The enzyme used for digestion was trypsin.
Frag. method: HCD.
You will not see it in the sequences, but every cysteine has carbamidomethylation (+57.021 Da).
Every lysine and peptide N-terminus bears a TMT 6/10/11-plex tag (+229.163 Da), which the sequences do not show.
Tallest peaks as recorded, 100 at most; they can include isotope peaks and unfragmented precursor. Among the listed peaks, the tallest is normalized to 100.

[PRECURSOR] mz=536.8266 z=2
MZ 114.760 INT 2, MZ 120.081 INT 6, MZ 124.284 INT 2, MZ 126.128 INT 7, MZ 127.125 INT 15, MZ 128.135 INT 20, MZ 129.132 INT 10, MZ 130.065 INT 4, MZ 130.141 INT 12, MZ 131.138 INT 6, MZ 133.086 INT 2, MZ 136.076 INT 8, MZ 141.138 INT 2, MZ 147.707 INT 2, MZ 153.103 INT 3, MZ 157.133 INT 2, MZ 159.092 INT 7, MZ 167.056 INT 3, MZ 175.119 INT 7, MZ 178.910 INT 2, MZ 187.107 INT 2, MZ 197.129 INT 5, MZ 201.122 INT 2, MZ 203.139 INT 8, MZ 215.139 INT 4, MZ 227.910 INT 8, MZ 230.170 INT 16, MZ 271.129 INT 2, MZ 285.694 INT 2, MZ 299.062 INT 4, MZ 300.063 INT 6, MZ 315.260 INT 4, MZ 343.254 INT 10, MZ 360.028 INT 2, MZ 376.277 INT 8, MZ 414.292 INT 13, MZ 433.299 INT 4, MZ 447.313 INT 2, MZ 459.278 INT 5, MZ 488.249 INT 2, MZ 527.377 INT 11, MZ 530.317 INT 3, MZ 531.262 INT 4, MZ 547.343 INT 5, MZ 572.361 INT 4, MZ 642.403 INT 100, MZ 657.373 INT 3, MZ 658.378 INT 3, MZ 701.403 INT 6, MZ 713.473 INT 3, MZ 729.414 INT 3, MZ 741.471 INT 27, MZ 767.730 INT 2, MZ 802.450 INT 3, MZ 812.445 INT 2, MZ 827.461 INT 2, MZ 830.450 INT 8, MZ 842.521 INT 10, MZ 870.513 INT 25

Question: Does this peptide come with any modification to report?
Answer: The answer is no.

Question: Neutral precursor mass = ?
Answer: By the relation M = (m/z − 1.00728) × 2, M is 1071.639 Da.

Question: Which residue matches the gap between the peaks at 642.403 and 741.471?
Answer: Observed difference: 99.068. Matching residue: valine (V). Residue mass: 99.068.

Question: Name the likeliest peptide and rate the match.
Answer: LALDVEIA
Confidence: very high

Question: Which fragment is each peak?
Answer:
* 642.403 = b(4)
* 741.471 = b(5)
* 870.513 = b(6)
* 128.135 = tag reporter
* 230.170 = whole tag
* 127.125 = tag reporter
* 414.292 = b(2)
* 130.141 = tag reporter
* 527.377 = b(3)
* 129.132 = tag reporter
* 842.521 = a(6)
* 343.254 = b(1)
* 203.139 = y(2)
* 126.128 = tag reporter
* 131.138 = tag reporter
* 315.260 = a(1)
* 713.473 = a(5)

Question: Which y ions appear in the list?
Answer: y2.